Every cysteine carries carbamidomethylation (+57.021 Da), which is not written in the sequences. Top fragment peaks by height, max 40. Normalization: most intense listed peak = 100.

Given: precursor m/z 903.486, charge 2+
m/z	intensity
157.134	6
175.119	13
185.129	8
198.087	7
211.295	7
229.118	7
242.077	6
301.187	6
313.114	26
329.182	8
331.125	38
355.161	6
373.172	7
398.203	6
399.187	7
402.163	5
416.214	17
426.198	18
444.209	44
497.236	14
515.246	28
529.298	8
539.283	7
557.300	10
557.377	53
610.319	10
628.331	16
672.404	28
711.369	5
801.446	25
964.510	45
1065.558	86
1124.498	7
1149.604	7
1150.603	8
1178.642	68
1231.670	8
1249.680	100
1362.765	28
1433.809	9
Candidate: IDGSAIALTYEN[+0.9840]GLLVR (confidence 99%)
Mods: deamidation on N12
Calculated monoisotopic mass: 1804.9571 Da
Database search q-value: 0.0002
From protein: DNA ligase (ligA, P72588)
Position in protein: 115-131
Measured neutral mass: 1804.957 Da
Residues the ladder does not order: I1-D2, G3-S4, G13-V16
Ions assigned: 157.13 (internal AI-CO), 175.12 (y1), 185.13 (internal AI), 229.12 (b2), 329.18 (internal GSAI), 331.13 (internal DGSA), 355.16 (b4-H2O), 373.17 (b4), 416.21 (a5), 426.20 (b5-H2O), 444.21 (b5), 539.28 (b6-H2O), 557.38 (y5), 610.32 (b7-H2O), 628.33 (b7), 672.40 (y6), 801.45 (y7), 964.51 (y8), 1065.56 (y9), 1178.64 (y10), 1231.67 (y11-H2O), 1249.68 (y11), 1362.77 (y12), 1433.81 (y13)

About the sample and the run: The biological source of the sample is Synechocystis sp. PCC 6803 substr. GT-I. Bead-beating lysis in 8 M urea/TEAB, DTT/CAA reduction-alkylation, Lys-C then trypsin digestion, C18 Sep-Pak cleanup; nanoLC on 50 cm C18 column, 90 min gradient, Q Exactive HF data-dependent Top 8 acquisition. Proteins were subjected to digestion with trypsin. Tandem mass spectra were obtained on Q Exactive HF by means of HCD fragmentation.